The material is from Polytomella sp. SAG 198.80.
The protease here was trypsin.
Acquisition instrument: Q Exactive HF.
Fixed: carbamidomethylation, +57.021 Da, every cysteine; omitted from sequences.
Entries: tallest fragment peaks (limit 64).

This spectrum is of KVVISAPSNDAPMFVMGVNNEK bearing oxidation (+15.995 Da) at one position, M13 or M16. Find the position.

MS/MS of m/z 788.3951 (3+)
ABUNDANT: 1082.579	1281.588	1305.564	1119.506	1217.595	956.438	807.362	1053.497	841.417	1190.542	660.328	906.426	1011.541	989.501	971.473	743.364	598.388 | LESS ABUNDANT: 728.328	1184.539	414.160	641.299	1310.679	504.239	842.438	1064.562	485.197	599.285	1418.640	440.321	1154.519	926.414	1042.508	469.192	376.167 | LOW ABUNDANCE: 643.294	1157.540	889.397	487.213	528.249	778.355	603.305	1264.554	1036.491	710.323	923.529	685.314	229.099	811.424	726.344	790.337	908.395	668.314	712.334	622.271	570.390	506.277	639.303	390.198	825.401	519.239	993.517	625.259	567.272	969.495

Looking at y7 at 807.362, y8 at 906.426 and y9 at 1053.497, the match is with M16, not with M13. M16 is the modified position, so the peptide reads KVVISAPSNDAPMFVM[Oxidation]GVNNEK.

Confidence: 99%
Fragment matches: {"PM internal": 229.10, "PMF internal": 376.17, "y3": 390.20, "PSND internal": 414.16, "b4": 440.32, "PSNDA internal": 485.20, "y4-NH3": 487.21, "y4": 504.24, "b10^2": 506.28, "b6": 598.39, "y5": 603.31, "PMFVM[Oxidation] internal": 622.27, "y11^2": 641.30, "y6-NH3": 643.29, "y6": 660.33, "y7-CH4SO": 743.36, "y7-NH3": 790.34, "y7": 807.36, "y8-CH4SO": 842.44, "y8-NH3": 889.40, "y8": 906.43, "y9-CH4SO": 989.50, "b10": 1011.54, "y9": 1053.50, "b11-H2O": 1064.56, "b11": 1082.58, "y10": 1184.54, "y11-CH4SO": 1217.60, "y11-NH3": 1264.55, "y11": 1281.59, "b13": 1310.68}